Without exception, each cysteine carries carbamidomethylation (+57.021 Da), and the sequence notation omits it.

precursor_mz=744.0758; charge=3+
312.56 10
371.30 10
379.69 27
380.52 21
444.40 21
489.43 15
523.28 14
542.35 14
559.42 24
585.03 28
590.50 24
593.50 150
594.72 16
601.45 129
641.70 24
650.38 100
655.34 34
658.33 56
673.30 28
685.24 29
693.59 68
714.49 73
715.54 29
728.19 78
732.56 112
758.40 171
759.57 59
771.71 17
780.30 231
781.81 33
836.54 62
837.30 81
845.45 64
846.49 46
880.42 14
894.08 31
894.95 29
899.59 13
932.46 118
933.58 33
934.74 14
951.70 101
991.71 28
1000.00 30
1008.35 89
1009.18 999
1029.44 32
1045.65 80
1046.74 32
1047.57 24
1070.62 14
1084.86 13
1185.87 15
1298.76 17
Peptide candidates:
1) TLDNDIM[+15.9949]LIKLSSPVTLNAR | low, 45%
2) TLNN[+0.9840]DIM[+15.9949]LIKLSSPVTLNAR | very low, 15%
3) TLNN[+0.9840]DIM[+15.9949]LLKLSSPVTLNAR | very low, 15%
Measured neutral mass: 2229.206 Da
Explained peaks for the leading candidate:
* 673.30 = y6
* 593.50 = y11++
* 1298.76 = y12
* 650.38 = y12++
* 780.30 = y14++
* 836.54 = y15++
* 894.08 = y16++
* 1008.35 = y18++
* 444.40 = b4
* 559.42 = b5
* 932.46 = b8
* 1045.65 = b9
* 933.58 = b8 iso1
* 1046.74 = b9 iso1

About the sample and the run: Taxon: Mus musculus. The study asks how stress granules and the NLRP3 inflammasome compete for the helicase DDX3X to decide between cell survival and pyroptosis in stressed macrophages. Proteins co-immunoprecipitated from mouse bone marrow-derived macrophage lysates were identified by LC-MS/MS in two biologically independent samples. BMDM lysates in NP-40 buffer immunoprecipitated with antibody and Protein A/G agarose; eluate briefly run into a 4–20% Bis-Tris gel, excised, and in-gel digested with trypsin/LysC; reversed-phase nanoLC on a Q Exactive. Recorded for this sample: material: bone marrow-derived macrophages; extract: antibody immunoprecipitate, in-gel trypsin/LysC digest. Protein cleavage by trypsin. Instrument: Q Exactive. MS2 resolution: low (0.5 m/z tolerance).